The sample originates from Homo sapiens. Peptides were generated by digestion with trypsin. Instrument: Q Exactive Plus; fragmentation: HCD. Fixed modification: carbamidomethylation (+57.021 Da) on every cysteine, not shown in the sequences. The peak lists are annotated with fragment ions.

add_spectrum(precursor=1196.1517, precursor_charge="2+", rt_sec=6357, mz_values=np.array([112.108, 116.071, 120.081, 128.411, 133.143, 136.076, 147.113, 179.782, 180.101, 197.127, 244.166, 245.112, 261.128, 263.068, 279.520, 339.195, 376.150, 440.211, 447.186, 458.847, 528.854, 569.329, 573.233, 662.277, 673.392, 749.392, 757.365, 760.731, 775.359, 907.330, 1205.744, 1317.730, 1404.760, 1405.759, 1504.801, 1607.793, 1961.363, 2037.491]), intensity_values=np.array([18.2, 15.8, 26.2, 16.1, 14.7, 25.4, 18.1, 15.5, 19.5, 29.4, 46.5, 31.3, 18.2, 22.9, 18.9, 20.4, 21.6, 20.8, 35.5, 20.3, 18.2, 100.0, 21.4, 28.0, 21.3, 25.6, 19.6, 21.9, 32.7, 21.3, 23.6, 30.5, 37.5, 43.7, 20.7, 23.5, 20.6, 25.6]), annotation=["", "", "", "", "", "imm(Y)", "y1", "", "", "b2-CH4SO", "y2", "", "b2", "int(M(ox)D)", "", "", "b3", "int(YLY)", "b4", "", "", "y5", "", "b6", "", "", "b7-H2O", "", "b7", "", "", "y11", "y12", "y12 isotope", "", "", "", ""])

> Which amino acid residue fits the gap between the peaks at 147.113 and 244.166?
The gap amounts to 97.053; the matching residue is proline (P) at residue mass 97.053.

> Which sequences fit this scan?
IM(ox)DATNILVSPLVYLYPDIPK
Match confidence: very strong, 99%

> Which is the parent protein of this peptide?
Signal transducer and activator of transcription 3 (STAT3, P40763), residues 659 to 679.

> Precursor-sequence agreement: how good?
The deviation from the calculated m/z of 1196.1476 is +3.4 ppm.